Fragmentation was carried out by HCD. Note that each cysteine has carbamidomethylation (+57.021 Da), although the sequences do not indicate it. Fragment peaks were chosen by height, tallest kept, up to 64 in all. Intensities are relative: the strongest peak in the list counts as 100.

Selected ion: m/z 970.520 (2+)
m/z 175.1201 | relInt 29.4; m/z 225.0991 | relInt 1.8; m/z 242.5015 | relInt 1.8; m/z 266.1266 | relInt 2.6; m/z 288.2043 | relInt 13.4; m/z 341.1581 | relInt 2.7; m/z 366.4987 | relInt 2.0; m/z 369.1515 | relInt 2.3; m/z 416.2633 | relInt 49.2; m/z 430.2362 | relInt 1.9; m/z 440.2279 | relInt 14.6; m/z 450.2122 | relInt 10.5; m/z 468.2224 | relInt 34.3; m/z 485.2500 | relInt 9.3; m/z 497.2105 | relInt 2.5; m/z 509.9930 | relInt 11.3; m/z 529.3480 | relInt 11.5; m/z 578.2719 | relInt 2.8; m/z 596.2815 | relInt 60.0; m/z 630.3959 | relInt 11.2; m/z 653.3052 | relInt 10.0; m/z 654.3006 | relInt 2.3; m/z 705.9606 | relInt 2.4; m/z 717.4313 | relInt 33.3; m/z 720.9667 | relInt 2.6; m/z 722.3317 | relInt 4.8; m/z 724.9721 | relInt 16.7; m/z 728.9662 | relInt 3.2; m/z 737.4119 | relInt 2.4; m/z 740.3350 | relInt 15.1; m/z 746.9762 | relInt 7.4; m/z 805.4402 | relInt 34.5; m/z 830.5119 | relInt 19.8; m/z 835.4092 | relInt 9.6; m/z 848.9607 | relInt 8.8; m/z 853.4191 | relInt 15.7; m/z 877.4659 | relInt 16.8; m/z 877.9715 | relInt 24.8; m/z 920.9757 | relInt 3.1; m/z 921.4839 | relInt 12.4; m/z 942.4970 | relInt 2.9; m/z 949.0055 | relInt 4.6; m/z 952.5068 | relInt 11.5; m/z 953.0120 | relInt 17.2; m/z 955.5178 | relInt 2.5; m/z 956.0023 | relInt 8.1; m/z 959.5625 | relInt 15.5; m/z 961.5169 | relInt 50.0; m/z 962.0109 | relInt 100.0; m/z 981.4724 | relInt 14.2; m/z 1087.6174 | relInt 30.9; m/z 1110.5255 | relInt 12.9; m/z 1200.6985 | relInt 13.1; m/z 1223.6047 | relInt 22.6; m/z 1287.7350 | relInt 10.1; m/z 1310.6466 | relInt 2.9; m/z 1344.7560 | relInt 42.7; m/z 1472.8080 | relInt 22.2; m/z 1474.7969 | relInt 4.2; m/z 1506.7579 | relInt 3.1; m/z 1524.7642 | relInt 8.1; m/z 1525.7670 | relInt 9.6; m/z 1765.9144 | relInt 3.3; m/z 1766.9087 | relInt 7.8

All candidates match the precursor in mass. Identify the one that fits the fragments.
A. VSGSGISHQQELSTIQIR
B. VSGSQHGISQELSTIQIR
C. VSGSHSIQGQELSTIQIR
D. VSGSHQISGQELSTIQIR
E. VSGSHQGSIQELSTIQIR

Result: E, VSGSHQGSIQELSTIQIR. b and y ions matched: 20 for A, 24 for B, 22 for C, 24 for D and 28 for E.

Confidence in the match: 0.99
Annotation: 175.1201 y1, 288.2043 y2, 416.2633 y3, 529.3480 y4, 630.3959 y5, 717.4313 y6, 830.5119 y7, 959.5625 y8, 1087.6174 y9, 1200.6985 y10, 1287.7350 y11, 1344.7560 y12, 1472.8080 y13, 805.4402 y14 2+, 848.9607 y15 2+, 877.4659 y16 2+, 920.9757 y17 2+, 468.2224 b5, 596.2815 b6, 653.3052 b7, 740.3350 b8, 853.4191 b9, 981.4724 b10, 1110.5255 b11, 1223.6047 b12, 1310.6466 b13, 1524.7642 b15, 1765.9144 b17, 450.2122 b5-H2O, 578.2719 b6-H2O, 722.3317 b8-H2O, 835.4092 b9-H2O, 1506.7579 b15-H2O, 440.2279 a5, 961.5169 parent-H2O 2+, 962.0109 parent-NH3 2+, 225.0991 SH internal, 266.1266 HQ internal, 369.1515 SGSH internal, 877.9715 y16 2+ isotope, 1525.7670 b15 isotope